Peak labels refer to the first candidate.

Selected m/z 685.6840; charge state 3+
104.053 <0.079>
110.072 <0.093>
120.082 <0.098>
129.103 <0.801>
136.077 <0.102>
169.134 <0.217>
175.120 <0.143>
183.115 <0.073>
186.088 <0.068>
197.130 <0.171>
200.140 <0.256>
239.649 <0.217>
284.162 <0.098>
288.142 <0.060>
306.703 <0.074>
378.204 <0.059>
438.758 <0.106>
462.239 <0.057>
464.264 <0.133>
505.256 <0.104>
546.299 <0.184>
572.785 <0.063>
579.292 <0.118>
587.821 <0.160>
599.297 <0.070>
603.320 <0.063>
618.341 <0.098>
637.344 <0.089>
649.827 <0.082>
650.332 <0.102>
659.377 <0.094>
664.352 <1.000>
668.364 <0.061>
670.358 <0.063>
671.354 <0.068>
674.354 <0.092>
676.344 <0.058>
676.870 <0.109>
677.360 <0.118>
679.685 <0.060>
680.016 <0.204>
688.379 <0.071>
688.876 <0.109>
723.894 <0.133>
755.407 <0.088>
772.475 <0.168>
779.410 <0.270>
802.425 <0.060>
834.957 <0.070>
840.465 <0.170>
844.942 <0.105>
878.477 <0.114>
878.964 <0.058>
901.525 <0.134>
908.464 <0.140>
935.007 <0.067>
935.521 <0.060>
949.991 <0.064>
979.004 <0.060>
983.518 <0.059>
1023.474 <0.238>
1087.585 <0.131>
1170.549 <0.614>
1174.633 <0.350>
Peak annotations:
mz,ion
175.120,y1
239.649,y3²⁺
438.758,y7²⁺
288.142,b3
688.379,y5-H2O
802.425,y13-NH3²⁺
664.352,precursor-CH4SO³⁺
679.685,precursor-H2O³⁺
680.016,precursor-NH3³⁺
104.053,immonium M
120.082,immonium F
Assignment: MGVM(ox)FNRTPEGLLDFRR (0.75); or M(ox)GVMFNRTPEGLLDFRR (0.15)
Same sequence; the site is what is uncertain.
Source protein: succinate dehydrogenase (DEACI_2530, A0A8S0X5Q6) | Organism: Acididesulfobacillus acetoxydans | Precursor neutral mass: 2054.030 Da
Looks chimeric with: AKFDETVDAAFR/2 at m/z 685.35, with b2 200.140, y4 464.264, y5 579.292, y7 779.410, y9 1023.474, y10 1170.549

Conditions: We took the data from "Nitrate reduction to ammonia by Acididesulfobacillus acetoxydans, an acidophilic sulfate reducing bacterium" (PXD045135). Sample species: Acididesulfobacillus acetoxydans. Sample conditions: strain: DSM 29876; material: cells; medium: anoxic basal medium with glycerol and yeast extract; time: mid-exponential phase; treatment: nitrate as electron acceptor (20 mM nitrate). Cleavage enzyme: trypsin. Setup: Orbitrap Exploris 480, HCD.